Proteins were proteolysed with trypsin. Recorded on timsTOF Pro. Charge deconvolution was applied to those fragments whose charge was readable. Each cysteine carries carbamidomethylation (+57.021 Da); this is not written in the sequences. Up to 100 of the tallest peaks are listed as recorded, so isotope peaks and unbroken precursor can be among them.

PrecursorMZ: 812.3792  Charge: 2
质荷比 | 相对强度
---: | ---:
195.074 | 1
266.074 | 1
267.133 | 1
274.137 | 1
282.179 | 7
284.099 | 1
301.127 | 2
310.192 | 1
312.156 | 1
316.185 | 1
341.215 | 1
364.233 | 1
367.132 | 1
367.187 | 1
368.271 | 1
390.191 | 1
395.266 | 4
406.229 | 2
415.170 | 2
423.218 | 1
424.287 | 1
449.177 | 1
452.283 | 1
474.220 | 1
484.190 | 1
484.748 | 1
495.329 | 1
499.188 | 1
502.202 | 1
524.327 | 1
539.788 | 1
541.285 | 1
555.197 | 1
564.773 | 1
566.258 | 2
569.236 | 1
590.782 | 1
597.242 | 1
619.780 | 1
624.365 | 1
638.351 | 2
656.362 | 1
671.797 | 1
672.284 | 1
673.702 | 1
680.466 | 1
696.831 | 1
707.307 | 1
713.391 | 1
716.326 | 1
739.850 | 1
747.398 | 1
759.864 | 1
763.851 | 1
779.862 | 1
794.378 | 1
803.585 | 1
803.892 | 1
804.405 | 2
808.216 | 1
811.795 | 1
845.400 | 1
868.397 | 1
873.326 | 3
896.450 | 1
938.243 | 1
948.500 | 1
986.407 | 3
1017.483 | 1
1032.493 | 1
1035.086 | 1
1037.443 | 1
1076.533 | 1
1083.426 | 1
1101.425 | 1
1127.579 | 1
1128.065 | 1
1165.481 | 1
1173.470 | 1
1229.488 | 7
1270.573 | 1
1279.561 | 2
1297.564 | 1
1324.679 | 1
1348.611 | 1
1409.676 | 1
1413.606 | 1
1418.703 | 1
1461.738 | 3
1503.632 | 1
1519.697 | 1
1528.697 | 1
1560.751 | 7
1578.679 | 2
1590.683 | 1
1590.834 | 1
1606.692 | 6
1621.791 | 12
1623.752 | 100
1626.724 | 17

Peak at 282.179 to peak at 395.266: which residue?
That is a gap of 113.087, so it matches leucine or isoleucine (L/I) (residue mass 113.084).

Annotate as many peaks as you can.
y4	406.229
y5	566.258
y7	873.326
y8	986.407
y9	1101.425
y11	1229.488
y12++	671.797
y13	1413.606
y13++	707.307
y14++	763.851
b3	282.179
b4	395.266
b5	452.283
b7	638.351
y9-H2O	1083.426
a5	424.287
prec	1623.752

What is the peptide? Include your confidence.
{"PLALGADICM[Oxidation]CSATK": "almost certain, 99%"}

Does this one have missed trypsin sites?
Count: 0.